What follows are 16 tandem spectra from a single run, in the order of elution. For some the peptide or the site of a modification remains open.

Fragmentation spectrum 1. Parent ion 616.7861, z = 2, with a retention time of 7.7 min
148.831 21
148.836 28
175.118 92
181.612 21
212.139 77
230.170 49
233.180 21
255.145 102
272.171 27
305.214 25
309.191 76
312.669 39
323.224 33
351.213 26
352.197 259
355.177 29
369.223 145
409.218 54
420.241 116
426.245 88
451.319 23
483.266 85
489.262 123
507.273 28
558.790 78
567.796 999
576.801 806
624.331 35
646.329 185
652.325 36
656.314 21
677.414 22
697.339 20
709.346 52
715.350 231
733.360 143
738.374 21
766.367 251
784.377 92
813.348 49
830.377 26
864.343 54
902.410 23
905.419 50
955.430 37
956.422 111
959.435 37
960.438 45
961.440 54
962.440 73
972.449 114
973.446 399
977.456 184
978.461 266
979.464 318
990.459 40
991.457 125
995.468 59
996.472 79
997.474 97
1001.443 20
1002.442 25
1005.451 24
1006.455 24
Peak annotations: y1 (175.118), y2 (272.171), y3 (369.223), y4 (426.245), y5 (483.266), y6 (646.329), b1 (420.241), b5 (864.343), y2-NH3 (255.145), y3-H2O (351.213), y3-NH3 (352.197), y4-NH3 (409.218), y7-H3PO4 (715.350), b2-H3PO4 (489.262), b3-H3PO4 (652.325), b4-H3PO4 (709.346), b5-H3PO4 (766.367), prec-H3PO4 2+ (567.796), intact tag (305.214)
Peptide call: (+304.21)-DS(+79.97)YGGPPR
How sure: confident
Elemental formula: C44[13C]7H79N12[15N]2O19P; Calculated monoisotopic mass: 1231.5559 Da; Precursor error: +1.4 ppm; Order not fixed by the main ion series: none

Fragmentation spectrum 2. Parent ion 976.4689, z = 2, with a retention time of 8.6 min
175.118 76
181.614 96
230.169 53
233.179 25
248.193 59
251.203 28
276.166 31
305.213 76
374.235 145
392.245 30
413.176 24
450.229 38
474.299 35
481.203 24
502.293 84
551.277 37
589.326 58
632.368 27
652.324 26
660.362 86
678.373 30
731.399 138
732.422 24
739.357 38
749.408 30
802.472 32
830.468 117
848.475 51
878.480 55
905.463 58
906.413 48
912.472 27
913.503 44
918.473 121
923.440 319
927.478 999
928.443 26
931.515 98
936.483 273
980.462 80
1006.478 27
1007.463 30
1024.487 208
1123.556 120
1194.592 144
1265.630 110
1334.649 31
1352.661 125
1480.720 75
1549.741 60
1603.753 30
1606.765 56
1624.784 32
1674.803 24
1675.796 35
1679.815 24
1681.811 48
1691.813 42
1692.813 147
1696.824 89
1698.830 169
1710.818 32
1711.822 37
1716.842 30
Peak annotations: y1 (175.118), y2 (276.166), y4 (450.229), y5 (551.277), y6 (652.324), y7 (739.357), y9 (923.440), y10 (1024.487), y11 (1123.556), y12 (1194.592), y13 (1265.630), y14 (1352.661), y15 (1480.720), b6 (928.443), y9-NH3 (906.413), y10-H2O (1006.478), y10-NH3 (1007.463), y14-H2O (1334.649), b2-H3PO4 (502.293), b3-H3PO4 (589.326), b4-H3PO4 (660.362), b5-H3PO4 (731.399), b6-H3PO4 (830.468), b7-H3PO4 (931.515), prec-H3PO4 2+ (927.478), intact tag (305.213)
Peptide call: (+304.21)-S(+79.97)QSAAVTPSSTTSSTR
How sure: confident
Elemental formula: C69[13C]7H132N21[15N]2O34P; Calculated monoisotopic mass: 1950.9220 Da; Precursor error: +0.6 ppm; From protein: Proteasomal ubiquitin receptor ADRM1 (ADRM1, Q16186); Protein positions: 211-226; Order not fixed by the main ion series: P8-S9

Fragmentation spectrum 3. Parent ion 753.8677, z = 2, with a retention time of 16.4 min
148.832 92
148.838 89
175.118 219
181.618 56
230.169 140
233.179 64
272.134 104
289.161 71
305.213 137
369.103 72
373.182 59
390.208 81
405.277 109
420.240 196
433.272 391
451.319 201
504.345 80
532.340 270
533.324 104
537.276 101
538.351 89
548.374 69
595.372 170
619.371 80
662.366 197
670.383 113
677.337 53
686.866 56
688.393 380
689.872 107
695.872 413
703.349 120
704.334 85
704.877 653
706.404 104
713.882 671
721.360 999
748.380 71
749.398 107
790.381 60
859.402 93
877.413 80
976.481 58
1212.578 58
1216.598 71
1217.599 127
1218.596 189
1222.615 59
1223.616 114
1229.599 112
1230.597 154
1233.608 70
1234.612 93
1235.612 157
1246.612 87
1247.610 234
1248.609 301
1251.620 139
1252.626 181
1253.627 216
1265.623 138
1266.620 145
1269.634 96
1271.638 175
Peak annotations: y1 (175.118), y2 (289.161), y3 (390.208), y4 (537.276), y6 (721.360), b1 (433.272), b2 (532.340), b3 (619.371), y2-NH3 (272.134), y3-NH3 (373.182), y6-H2O (703.349), y6-NH3 (704.334), y7-H3PO4 (790.381), y8-H3PO4 (877.413), y9-H3PO4 (976.481), b4-H3PO4 (688.393), a1 (405.277), a2 (504.345), prec-H3PO4 2+ (704.877), intact tag (305.213)
Peptide call: (+304.21)-QVSS(+79.97)PSFTNR
How sure: confident
Elemental formula: C55[13C]7H101N16[15N]2O23P; Calculated monoisotopic mass: 1505.7200 Da; Precursor error: +0.6 ppm; From protein: Leucine zipper protein 1 (LUZP1, Q86V48); Protein positions: 420-429; Order not fixed by the main ion series: P5-S6

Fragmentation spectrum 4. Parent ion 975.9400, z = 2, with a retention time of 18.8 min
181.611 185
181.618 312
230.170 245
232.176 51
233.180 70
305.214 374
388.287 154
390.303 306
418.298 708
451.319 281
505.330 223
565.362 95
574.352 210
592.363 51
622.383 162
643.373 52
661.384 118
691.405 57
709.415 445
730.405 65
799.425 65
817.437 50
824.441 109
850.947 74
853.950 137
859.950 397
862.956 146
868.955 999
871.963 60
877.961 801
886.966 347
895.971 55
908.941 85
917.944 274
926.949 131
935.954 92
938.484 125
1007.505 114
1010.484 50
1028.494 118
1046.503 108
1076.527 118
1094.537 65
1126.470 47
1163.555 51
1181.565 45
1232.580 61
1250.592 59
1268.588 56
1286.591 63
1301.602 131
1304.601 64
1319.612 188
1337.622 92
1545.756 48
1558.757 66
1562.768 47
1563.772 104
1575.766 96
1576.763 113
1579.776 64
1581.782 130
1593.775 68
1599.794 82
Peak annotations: y1 (451.319), y2 (565.362), y3 (622.383), y4 (709.415), y5 (824.441), y6 (938.484), b1 (418.298), b2 (505.330), b3 (592.363), y4-H2O (691.405), y7-H3PO4 (1007.505), y8-H3PO4 (1094.537), b3-H2O (574.352), b4-H3PO4 (661.384), a1 (390.303), prec-H3PO4 2+ (926.949), intact tag (305.214)
Peptide call: (+304.21)-LSSS(+79.97)SS(+79.97)NDSGNK(+304.21)
How sure: tentative
Runners-up: (+304.21)-LSS(+79.97)SSS(+79.97)NDSGNK(+304.21) (doubtful); (+304.21)-LSSS(+79.97)S(+79.97)SNDSGNK(+304.21) (doubtful)
Same sequence; the site is what is uncertain.
From protein: Neuroblast differentiation-associated protein AHNAK (AHNAK, Q09666); Protein positions: 5862-5873

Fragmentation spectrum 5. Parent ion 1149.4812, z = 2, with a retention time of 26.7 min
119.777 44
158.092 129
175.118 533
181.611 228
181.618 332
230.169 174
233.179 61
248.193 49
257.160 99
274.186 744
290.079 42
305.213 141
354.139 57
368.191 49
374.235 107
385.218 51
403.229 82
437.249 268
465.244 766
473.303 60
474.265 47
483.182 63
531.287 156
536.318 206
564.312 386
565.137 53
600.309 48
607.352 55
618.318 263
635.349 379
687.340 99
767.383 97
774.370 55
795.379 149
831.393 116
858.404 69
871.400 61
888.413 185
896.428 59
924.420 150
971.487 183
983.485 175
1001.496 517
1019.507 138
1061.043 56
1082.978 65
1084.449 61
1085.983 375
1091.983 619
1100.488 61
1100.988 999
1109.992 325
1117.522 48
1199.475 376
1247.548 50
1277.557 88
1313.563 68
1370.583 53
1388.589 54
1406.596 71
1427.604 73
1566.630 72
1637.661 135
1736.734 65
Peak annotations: y1 (175.118), y2 (274.186), y3 (403.229), y4 (474.265), y5 (531.287), y6 (618.318), b1 (465.244), b2 (564.312), b3 (635.349), b4 (795.379), b5 (924.420), b6 (1084.449), b7 (1199.475), y1-NH3 (158.092), y2-NH3 (257.160), y3-H2O (385.218), y6-H2O (600.309), y7-H3PO4 (687.340), y8-H3PO4 (774.370), y9-H3PO4 (831.393), y10-H3PO4 (888.413), y11-H3PO4 (1001.496), a1 (437.249), a2 (536.318), a3 (607.352), a4 (767.383), a5 (896.428), prec-H3PO4 2+ (1100.488), int(C(+57.02)E) (290.079), int(C(+57.02)EC(+57.02)D) (565.137), intact tag (305.213)
Peptide call: (+304.21)-C(+57.02)VAC(+57.02)EC(+57.02)DLGGSS(+79.97)SGAEVR
How sure: leaning
Runners-up: (+304.21)-C(+57.02)VAC(+57.02)EC(+57.02)DLGGSSS(+79.97)GAEVR (doubtful); (+304.21)-C(+57.02)VAC(+57.02)EC(+57.02)DLGGS(+79.97)SSGAEVR (doubtful)
Same sequence; the site is what is uncertain.
From protein: LIM domain only protein 7 (LMO7, Q8WWI1); Protein positions: 1643-1660

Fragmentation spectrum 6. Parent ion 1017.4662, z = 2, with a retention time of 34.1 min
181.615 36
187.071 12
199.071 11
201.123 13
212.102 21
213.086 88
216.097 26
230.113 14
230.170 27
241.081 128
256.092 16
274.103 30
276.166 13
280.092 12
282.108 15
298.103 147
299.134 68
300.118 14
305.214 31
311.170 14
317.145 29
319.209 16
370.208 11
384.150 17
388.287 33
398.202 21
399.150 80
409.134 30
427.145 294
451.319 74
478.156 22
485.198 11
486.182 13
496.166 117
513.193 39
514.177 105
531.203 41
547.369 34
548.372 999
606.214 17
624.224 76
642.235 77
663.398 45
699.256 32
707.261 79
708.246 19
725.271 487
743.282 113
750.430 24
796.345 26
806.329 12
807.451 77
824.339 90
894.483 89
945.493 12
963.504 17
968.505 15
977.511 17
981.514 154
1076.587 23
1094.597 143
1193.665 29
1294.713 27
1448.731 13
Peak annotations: y1 (451.319), y2 (548.372), y3 (663.398), y4 (750.430), y5 (807.451), y6 (894.483), y7 (981.514), y8 (1094.597), y9 (1193.665), y10 (1294.713), y7-H2O (963.504), y8-H2O (1076.587), b2-H3PO4 (241.081), b3-H3PO4 (298.103), b4-H3PO4 (427.145), b5-H3PO4 (514.177), b6-H3PO4 (642.235), b7-H3PO4 (743.282), int(EG) (187.071), int(TV) (201.123), int(QT-H2O) (212.102), int(DP) (213.086), int(SQ) (216.097), int(QT) (230.113), int(GES-H2O) (256.092), int(GES) (274.103), int(SDP-H2O) (282.108), int(SQT-H2O) (299.134), int(SDP) (300.118), int(SQT) (317.145), intact tag (305.214)
Peptide call: (+42.01)-S(+79.97)EGESQTVLSSGSDPK(+304.21)
How sure: confident
Elemental formula: C74[13C]7H134N19[15N]2O37P; Calculated monoisotopic mass: 2032.9163 Da; Precursor error: +0.8 ppm; From protein: Nuclear receptor-binding protein (NRBP1, Q9UHY1); Protein positions: 2-17; Order not fixed by the main ion series: S1-Q6

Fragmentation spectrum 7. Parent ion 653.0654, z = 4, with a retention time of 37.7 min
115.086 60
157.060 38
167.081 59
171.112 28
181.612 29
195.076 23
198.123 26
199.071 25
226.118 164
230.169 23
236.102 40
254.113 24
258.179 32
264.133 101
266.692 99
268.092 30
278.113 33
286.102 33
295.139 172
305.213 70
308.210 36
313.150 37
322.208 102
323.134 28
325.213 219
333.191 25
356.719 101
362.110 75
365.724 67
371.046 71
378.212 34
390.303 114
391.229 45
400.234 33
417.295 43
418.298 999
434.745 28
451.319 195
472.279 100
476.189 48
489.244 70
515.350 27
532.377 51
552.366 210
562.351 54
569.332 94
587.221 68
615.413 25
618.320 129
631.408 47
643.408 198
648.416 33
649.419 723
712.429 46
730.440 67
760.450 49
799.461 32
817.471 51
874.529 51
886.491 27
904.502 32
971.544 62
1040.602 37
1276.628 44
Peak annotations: y1 (451.319), y2 (552.366), y3 (649.419), y3 2+ (325.213), y5 (874.529), y8 2+ (618.320), b1 (418.298), b2 (515.350), b3 (643.408), b4 (730.440), b5 (817.471), b6 (904.502), y3-H2O (631.408), y4-NH3 (760.450), y6-H3PO4 2+ (472.279), y7-H3PO4 (1040.602), y8-H3PO4 2+ (569.332), b4-H2O (712.429), b5-H2O (799.461), b6-H2O (886.491), b10-H3PO4 (1276.628), a1 (390.303), a3 (615.413), int(PQ-CO) (198.123), int(PQ) (226.118), int(PQS-H2O) (295.139), int(PQS) (313.150), int(S(+79.97)PP) (362.110), int(PPS(+79.97)PQ) (587.221), intact tag (305.213)
Peptide call: (+304.21)-LPQSSSSESS(+79.97)PPS(+79.97)PQPTK(+304.21)
How sure: tentative
Runners-up: (+304.21)-LPQSSSS(+79.97)ESSPPS(+79.97)PQPTK(+304.21) (doubtful); (+304.21)-LPQSSSSES(+79.97)SPPS(+79.97)PQPTK(+304.21) (doubtful)
Same sequence; the site is what is uncertain.
From protein: Serine/arginine repetitive matrix protein 2 (SRRM2, Q9UQ35); Protein positions: 412-429

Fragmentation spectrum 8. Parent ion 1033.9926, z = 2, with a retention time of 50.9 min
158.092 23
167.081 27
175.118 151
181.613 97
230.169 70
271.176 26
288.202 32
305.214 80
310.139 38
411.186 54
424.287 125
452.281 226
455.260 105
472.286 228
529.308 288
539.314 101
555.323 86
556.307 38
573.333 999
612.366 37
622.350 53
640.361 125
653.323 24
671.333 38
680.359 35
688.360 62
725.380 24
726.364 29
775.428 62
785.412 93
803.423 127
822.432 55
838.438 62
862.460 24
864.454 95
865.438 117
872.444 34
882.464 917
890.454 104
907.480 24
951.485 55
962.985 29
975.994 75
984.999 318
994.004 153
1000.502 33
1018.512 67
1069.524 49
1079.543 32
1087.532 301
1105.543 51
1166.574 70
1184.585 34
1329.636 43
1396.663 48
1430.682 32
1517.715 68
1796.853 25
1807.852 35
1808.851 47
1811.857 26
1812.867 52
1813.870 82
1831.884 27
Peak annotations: y1 (175.118), y2 (288.202), y4 (472.286), y5 (573.333), y6 (688.360), y7 (785.412), y8 (882.464), b1 (452.281), b2 (539.314), b3 (640.361), b4 (803.423), b5 (890.454), b6 (1018.512), y1-NH3 (158.092), y2-NH3 (271.176), y4-NH3 (455.260), y5-H2O (555.323), y5-NH3 (556.307), y6-NH3 (671.333), y8-H2O (864.454), y8-NH3 (865.438), y9-H3PO4 (951.485), y10-H3PO4 (1079.543), y11-H3PO4 (1166.574), y12-H3PO4 (1329.636), y13-H3PO4 (1430.682), y14-H3PO4 (1517.715), b3-H2O (622.350), b5-H2O (872.444), b6-H2O (1000.502), b7-H3PO4 (1087.532), b8-H3PO4 (1184.585), b10-H3PO4 (1396.663), a1 (424.287), a3 (612.366), a4 (775.428), a5 (862.460), prec-H3PO4 2+ (984.999), int(PPD) (310.139), int(PPDT) (411.186), intact tag (305.214)
Peptide call: (+304.21)-FSTYSQS(+79.97)PPDTPSLR
How sure: confident
Elemental formula: C82[13C]7H137N20[15N]2O32P; Calculated monoisotopic mass: 2065.9682 Da; Precursor error: +1.2 ppm; From protein: Rho family-interacting cell polarization regulator 1 (RIPOR1, Q6ZS17); Protein positions: 345-359; Order not fixed by the main ion series: P12-S13

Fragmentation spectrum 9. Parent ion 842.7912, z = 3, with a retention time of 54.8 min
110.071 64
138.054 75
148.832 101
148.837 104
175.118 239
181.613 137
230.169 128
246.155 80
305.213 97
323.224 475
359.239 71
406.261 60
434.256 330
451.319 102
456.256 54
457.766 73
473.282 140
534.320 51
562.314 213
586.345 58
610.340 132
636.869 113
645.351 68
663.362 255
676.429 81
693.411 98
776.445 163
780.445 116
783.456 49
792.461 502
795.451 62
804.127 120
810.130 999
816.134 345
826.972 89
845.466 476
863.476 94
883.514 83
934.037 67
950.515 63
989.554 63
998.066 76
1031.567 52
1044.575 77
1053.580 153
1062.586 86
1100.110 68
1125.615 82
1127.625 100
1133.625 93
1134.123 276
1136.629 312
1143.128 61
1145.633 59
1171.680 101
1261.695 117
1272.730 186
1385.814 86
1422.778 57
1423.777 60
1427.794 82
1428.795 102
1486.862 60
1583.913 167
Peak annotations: y1 (175.118), y2 (246.155), y3 (359.239), y12 (1272.730), y12 2+ (636.869), y13 (1385.814), y13 2+ (693.411), y18 2+ (989.554), b1 (434.256), y19-H3PO4 2+ (998.066), b19-H3PO4 2+ (1127.625), a1 (406.261), prec-H3PO4 3+ (810.130), int(DLAR) (456.256), intact tag (305.213)
Peptide call: (+304.21)-EDLARAT(+79.97)LITITNNIGSIAR
How sure: fairly confident
Elemental formula: C99[13C]7H186N29[15N]2O37P; Calculated monoisotopic mass: 2525.3539 Da; Precursor error: -0.8 ppm; From protein: Pantothenate kinase 2, mitochondrial (PANK2, Q9BZ23); Protein positions: 487-506; Order not fixed by the main ion series: L3-T7, I9-S17

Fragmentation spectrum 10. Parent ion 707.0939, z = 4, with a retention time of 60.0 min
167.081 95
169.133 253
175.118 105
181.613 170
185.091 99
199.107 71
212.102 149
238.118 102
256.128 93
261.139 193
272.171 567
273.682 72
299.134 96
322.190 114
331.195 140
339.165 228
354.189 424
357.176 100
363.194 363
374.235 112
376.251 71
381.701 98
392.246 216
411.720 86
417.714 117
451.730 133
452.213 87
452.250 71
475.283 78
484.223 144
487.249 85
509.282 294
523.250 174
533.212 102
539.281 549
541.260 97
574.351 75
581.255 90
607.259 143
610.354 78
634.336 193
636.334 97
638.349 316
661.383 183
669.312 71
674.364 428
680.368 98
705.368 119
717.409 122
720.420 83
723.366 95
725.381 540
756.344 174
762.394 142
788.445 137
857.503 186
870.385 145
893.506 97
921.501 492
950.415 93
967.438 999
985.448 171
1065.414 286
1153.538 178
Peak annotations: y1 (175.118), y2 (272.171), y5 (607.259), y9 (1065.414), y9 2+ (533.212), b1 (392.246), b2 (539.281), b3 (638.349), b4 (725.381), b6 (921.501), y5-H3PO4 (509.282), y6-H3PO4 (669.312), y7-H3PO4 (756.344), y8-H3PO4 (870.385), y9-H3PO4 (967.438), y9-H3PO4 2+ (484.223), y11-H3PO4 (1153.538), b2-CH4SO (475.283), b3-CH4SO (574.351), b4-CH4SO (661.383), b6-CH4SO (857.503), a3 (610.354), a6 (893.506), int(SP-H2O) (167.081), int(SP) (185.091), int(PT) (199.107), int(PN) (212.102), int(PTG-H2O) (238.118), int(PTG) (256.128), int(PNS) (299.134), int(PTGT) (357.176), int(PSPTGT) (541.260)
Peptide call: (+304.21)-SM(+15.99)VSPVPSPTGTISVPNSC(+57.02)PAS(+79.97)PR
How sure: confident
Elemental formula: C110[13C]7H195N30[15N]2O42PS2; Calculated monoisotopic mass: 2824.3461 Da; Precursor error: +0.1 ppm; From protein: Forkhead box protein K1 (FOXK1, P85037); Protein positions: 236-259; Order not fixed by the main ion series: P5-V6, P7-V15, P16-C19, P20-S22

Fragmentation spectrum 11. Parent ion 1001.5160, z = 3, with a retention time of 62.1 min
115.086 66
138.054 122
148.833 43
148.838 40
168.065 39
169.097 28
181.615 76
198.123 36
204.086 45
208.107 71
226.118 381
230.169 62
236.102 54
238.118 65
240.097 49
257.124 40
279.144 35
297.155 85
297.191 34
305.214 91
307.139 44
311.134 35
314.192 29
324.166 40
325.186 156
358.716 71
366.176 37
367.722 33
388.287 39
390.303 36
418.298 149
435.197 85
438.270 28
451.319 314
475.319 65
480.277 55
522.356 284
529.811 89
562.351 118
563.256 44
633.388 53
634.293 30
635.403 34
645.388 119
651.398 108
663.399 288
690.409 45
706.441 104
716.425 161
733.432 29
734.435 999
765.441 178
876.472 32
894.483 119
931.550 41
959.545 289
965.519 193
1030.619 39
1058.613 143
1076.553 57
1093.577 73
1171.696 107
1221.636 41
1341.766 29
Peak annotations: y1 (451.319), y2 (522.356), y3 (651.398), y4 (765.441), y5 (894.483), y6 (965.519), y7 (1093.577), y8 (1221.636), b1 (418.298), b2 (475.319), b3 (562.351), b4 (663.399), b5 (734.435), b7 (959.545), b8 (1058.613), b9 (1171.696), y3-H2O (633.388), y5-H2O (876.472), y7-NH3 (1076.553), b4-H2O (645.388), b5-H2O (716.425), b11-H2O (1341.766), a1 (390.303), a4 (635.403), a5 (706.441), a7 (931.550), a8 (1030.619), int(AP) (169.097), int(PQ-CO) (198.123), int(PQ) (226.118), int(QQ) (257.124), int(APQ) (297.155), int(PQV) (325.186), int(PQVL) (438.270), intact tag (305.214)
Peptide call: (+304.21)-LGSTAPQVLSTSS(+79.97)PAQQAENEAK(+304.21)
How sure: tentative
Runners-up: (+304.21)-LGSTAPQVLS(+79.97)TSSPAQQAENEAK(+304.21) (doubtful); (+304.21)-LGSTAPQVLSTS(+79.97)SPAQQAENEAK(+304.21) (doubtful); (+304.21)-LGSTAPQVLST(+79.97)SSPAQQAENEAK(+304.21) (doubtful)
Same sequence; the site is what is uncertain.
From protein: NSFL1 cofactor p47 (NSFL1C, Q9UNZ2); Protein positions: 260-282

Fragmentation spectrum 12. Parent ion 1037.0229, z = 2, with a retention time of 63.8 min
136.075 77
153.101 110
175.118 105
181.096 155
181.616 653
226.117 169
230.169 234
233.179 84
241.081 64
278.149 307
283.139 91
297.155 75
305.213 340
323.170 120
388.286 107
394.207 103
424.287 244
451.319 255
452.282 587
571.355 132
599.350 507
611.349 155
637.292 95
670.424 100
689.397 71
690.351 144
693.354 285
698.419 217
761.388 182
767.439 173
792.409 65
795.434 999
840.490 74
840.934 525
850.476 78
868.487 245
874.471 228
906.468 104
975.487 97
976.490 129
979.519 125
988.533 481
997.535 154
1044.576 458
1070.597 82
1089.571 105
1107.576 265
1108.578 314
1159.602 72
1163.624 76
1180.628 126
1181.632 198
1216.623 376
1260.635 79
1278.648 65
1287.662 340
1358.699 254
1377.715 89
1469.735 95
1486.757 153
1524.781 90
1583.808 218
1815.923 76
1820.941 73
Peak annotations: y1 (451.319), y2 (611.349), y4 (795.434), y7 (1107.576), b1 (452.282), b2 (599.350), b3 (698.419), y5-NH3 (906.468), y7-H2O (1089.571), b4-H3PO4 (767.439), b5-H3PO4 (868.487), b8-H3PO4 (1180.628), a1 (424.287), a2 (571.355), a3 (670.424), intact tag (305.213), y7 isotope (1108.578)
Peptide call: (+304.21)-FFVS(+79.97)TPSQPSC(+57.02)K(+304.21)
How sure: tentative
Runners-up: (+304.21)-FFVST(+79.97)PSQPSC(+57.02)K(+304.21) (tentative)
Same sequence; the site is what is uncertain.
From protein: Transient receptor potential cation channel subfamily M member 7 (TRPM7, Q96QT4); Protein positions: 1401-1412

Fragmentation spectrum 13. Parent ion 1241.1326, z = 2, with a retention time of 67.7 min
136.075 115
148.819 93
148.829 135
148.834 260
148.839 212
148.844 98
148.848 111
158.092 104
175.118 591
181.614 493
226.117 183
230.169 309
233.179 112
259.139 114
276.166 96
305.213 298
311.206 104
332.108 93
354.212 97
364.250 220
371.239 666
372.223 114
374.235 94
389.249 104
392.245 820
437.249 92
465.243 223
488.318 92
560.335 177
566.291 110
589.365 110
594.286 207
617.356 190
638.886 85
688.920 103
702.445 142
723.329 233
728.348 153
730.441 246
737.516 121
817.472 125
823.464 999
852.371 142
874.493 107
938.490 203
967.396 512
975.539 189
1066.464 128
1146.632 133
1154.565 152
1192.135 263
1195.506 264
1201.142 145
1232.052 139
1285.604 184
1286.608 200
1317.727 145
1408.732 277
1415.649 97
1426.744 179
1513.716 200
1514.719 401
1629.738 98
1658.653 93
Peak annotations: y1 (175.118), y3 (371.239), b1 (392.245), b3 (560.335), b4 (617.356), b5 (730.441), b6 (817.472), b7 (874.493), b8 (975.539), y1-NH3 (158.092), y3-NH3 (354.212), y7-H3PO4 (728.348), y14-H3PO4 (1408.732), a1 (364.250), a4 (589.365), a5 (702.445), prec-H3PO4 2+ (1192.135), int(PAG) (226.117), intact tag (305.213)
Peptide call: (+304.21)-SPAGLSGTPATQGLLGAC(+57.02)S(+79.97)PVR
How sure: fairly confident
Elemental formula: C96[13C]7H175N28[15N]2O36PS; Calculated monoisotopic mass: 2480.2419 Da; Precursor error: +3.5 ppm; From protein: Serine/threonine-protein kinase SIK1 (SIK1, P57059); Protein positions: 516-537; Order not fixed by the main ion series: P2-A3, P9-S19, P20-V21

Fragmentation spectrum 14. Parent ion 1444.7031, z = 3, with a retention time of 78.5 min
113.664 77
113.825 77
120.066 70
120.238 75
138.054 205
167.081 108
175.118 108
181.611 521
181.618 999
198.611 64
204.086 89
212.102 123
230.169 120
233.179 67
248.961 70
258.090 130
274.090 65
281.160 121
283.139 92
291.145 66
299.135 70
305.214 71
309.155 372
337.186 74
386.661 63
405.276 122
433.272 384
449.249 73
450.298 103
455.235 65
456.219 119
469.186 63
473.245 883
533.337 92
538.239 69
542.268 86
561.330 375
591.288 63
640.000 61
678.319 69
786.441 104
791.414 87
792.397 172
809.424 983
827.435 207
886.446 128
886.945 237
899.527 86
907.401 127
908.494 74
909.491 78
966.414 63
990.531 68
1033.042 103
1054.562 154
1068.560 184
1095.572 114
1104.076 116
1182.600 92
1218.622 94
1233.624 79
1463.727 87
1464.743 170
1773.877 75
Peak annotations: y1 (175.118), y5 (473.245), y9 (907.401), b1 (433.272), b2 (561.330), b4 (786.441), b5 (899.527), y5-H2O (455.235), y5-NH3 (456.219), y6-H3PO4 (542.268), y9-H3PO4 (809.424), y10-H3PO4 (908.494), y15-H3PO4 (1463.727), y18-H3PO4 2+ (886.446), a1 (405.276), a2 (533.337), int(PGG) (212.102), int(NPA) (283.139), int(PGGS) (299.135), int(PPN) (309.155), int(C(+57.02)PPN) (469.186), int(PPNPAN) (591.288), intact tag (305.214), y18-H3PO4 2+ isotope (886.945), y10-H3PO4 isotope (909.491)
Peptide call: (+304.21)-QQPQLPRPPTTGGSEGAGAAPC(+57.02)PPNPANSWVPGLS(+79.97)PGGSR
How sure: fairly confident
Elemental formula: C177[13C]7H289N54[15N]2O61PS; Calculated monoisotopic mass: 4331.0868 Da; Precursor error: +0.2 ppm; From protein: NHS-like protein 3 (NHSL3, Q9P206); Protein positions: 470-509; Order not fixed by the main ion series: P3-Q4, P6-V31, P32-S35, P36-S39

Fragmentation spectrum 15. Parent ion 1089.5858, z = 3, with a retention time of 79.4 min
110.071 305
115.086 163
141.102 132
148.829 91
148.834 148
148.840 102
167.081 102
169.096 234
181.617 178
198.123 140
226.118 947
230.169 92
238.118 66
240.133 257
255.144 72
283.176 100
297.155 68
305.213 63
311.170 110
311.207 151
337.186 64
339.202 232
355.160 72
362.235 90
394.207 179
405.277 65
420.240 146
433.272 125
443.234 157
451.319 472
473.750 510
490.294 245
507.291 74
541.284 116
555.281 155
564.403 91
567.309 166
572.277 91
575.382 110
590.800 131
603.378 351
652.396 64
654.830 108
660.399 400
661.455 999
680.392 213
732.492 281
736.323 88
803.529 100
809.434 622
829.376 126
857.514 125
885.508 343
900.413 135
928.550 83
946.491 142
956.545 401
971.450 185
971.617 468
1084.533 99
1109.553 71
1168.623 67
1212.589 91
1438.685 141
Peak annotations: y1 (451.319), y2 (564.403), y3 (661.455), y4 (732.492), y5 (803.529), y7 (971.617), b1 (362.235), b2 (433.272), b3 (490.294), b4 (603.378), b5 (660.399), b7 (885.508), b8 (956.545), b10 (1168.623), a2 (405.277), a4 (575.382), a7 (857.514), a8 (928.550), int(APA) (240.133), int(PQA) (297.155), int(PAAA) (311.170), int(PAPA) (337.186), int(PQI) (339.202), int(PQAP) (394.207), int(PAPQI) (507.291), intact tag (305.213)
Peptide call: (+304.21)-GAGLGPQAPDSQAS(+79.97)PAPAPQIPAAAPLK(+304.21)
How sure: leaning
Runners-up: (+304.21)-GAGLGPQAPDS(+79.97)QASPAPAPQIPAAAPLK(+304.21) (doubtful)
Same sequence; the site is what is uncertain.
From protein: BRD4-interacting chromatin-remodeling complex-associated protein (BICRA, Q9NZM4); Protein positions: 742-769

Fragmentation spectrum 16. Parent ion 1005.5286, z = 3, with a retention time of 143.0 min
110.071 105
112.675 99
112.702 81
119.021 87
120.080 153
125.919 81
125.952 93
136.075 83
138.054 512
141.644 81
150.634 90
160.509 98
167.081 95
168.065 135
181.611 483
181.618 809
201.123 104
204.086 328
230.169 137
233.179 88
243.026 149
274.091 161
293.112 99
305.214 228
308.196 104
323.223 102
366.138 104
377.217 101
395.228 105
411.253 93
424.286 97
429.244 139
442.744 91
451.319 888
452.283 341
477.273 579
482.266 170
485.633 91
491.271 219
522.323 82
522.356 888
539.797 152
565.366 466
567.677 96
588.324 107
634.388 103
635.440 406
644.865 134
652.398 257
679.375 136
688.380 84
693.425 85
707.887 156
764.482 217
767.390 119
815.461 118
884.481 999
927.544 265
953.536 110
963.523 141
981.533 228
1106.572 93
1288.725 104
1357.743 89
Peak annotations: y1 (451.319), y2 (522.356), y3 (635.440), y4 (764.482), y5 (927.544), b1 (452.283), b2 (565.366), b3 (652.398), b4 (815.461), b3-H2O (634.388), b5-H3PO4 (884.481), b6-H3PO4 (981.533), b9-H3PO4 (1288.725), a1 (424.286), int(LS) (201.123), int(EY) (293.112), int(PPL) (308.196), int(PPLS) (395.228), F immonium (120.080), Y immonium (136.075), intact tag (305.214)
Peptide call: (+304.21)-FLSYS(+79.97)PPPLSGLSDLEYEIAK(+304.21)
How sure: confident
Elemental formula: C125[13C]14H215N24[15N]4O43P; Calculated monoisotopic mass: 3013.5587 Da; Precursor error: +1.8 ppm; From protein: Fanconi anemia group M protein (FANCM, Q8IYD8); Protein positions: 993-1013; Order not fixed by the main ion series: S5-E16

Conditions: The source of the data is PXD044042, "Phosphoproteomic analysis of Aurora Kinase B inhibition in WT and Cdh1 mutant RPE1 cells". Derived from Homo sapiens. Urea lysis, reduction/alkylation, LysC/trypsin digestion, TMT16 labelling, pooling, Fe-NTA phosphopeptide enrichment, StageTip desalting; hrMS2 on Orbitrap Eclipse (flow-through fractionated by basic reverse phase for RTS-SPS-MS3). Conditions of this sample: strain: RPE1; material: cells; tmt mix: wild type and Cdh1 mutant, barasertib and untreated. Protein digestion was performed with trypsin. The mass spectrometer used was Orbitrap Eclipse, with HCD as the fragmentation method.